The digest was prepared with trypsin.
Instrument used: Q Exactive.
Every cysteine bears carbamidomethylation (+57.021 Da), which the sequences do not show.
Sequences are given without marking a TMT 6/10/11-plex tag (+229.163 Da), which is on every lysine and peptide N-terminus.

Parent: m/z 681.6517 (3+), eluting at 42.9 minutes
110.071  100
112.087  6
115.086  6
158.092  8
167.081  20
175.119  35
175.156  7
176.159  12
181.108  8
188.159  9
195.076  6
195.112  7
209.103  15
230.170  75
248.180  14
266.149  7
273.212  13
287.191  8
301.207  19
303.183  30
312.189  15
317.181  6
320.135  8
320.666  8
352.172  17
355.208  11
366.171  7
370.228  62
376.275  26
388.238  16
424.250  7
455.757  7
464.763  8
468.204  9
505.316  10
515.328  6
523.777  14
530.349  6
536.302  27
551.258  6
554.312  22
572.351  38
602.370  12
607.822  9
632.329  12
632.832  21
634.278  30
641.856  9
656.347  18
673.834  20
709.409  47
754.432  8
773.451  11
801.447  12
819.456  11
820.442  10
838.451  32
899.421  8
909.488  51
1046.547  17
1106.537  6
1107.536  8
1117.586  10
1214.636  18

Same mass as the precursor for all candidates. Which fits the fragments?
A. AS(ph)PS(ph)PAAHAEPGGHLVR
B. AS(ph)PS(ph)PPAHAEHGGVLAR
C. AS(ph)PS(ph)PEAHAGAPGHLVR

Choose B, AS(ph)PS(ph)PPAHAEHGGVLAR.

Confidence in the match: 99%
Explained peaks: {"110.071": "immonium H", "112.087": "immonium R-NH3", "158.092": "y1-NH3", "175.119": "y1", "181.108": "internal AH-CO", "195.112": "internal PP", "209.103": "internal AH", "230.170": "cleaved tag", "266.149": "internal PPA", "273.212": "a1", "301.207": "b1", "355.208": "y7²⁺", "370.228": "b2-H3PO4", "468.204": "b2", "515.328": "y5", "523.777": "y10²⁺", "572.351": "y6", "607.822": "y12²⁺", "634.278": "b4-H3PO4", "656.347": "y13²⁺", "709.409": "y7", "820.442": "y8-H2O", "838.451": "y8", "899.421": "b7-H3PO4", "909.488": "y9", "1046.547": "y10", "1117.586": "y11", "1214.636": "y12"}